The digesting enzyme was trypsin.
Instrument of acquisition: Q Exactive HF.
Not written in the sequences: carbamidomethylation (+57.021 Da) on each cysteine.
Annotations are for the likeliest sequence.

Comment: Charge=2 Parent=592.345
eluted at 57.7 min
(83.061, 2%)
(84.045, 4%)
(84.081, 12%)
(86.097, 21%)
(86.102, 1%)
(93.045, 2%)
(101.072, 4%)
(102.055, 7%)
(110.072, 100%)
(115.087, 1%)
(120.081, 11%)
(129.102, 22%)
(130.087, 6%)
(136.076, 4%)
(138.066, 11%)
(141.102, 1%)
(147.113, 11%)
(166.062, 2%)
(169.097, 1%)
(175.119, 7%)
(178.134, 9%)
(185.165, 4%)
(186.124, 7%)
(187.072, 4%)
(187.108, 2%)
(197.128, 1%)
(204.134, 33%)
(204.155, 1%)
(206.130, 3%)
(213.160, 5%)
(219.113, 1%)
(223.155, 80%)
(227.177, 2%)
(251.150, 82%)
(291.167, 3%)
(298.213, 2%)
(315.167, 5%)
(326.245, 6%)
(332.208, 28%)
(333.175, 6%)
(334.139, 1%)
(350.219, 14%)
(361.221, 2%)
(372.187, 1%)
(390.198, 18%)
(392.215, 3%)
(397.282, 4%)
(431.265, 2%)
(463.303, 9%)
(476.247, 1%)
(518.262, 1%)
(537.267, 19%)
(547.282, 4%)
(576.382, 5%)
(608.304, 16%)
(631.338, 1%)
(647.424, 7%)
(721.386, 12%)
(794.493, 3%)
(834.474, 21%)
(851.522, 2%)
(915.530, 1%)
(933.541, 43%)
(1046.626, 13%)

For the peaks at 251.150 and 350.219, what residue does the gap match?
The gap is 99.069, which matches valine (V), residue mass 99.068.

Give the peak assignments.
147.113 y1 +K | 204.134 y2 +G | 333.175 y3 +E | 390.198 y4 +G | 537.267 y5 +F | 608.304 y6 +A | 721.386 y7 +L | 834.474 y8 +L | 933.541 y9 +V | 1046.626 y10 +L | 251.150 b2 +HL | 350.219 b3 +V | 463.303 b4 +L | 576.382 b5 +L | 647.424 b6 +A | 794.493 b7 +F | 851.522 b8 +G | 129.102 y1-H2O | 130.087 y1-NH3 | 186.124 y2-H2O | 187.108 y2-NH3 | 315.167 y3-H2O | 372.187 y4-H2O | 915.530 y9-H2O | 332.208 b3-H2O | 223.155 a2 | 185.165 int LV-CO | 187.072 int GE | 213.160 int LV | 219.113 int AF | 227.177 int LL | 298.213 int LLA | 326.245 int LVL | 334.139 int FGE | 397.282 int VLLA | 84.045 Imm-E-H2O | 84.081 Imm-K-NH3 | 86.097 Imm-L/I | 102.055 Imm-E | 110.072 Imm-H | 120.081 Imm-F

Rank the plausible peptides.
HLVLLAFGEGK, 0.99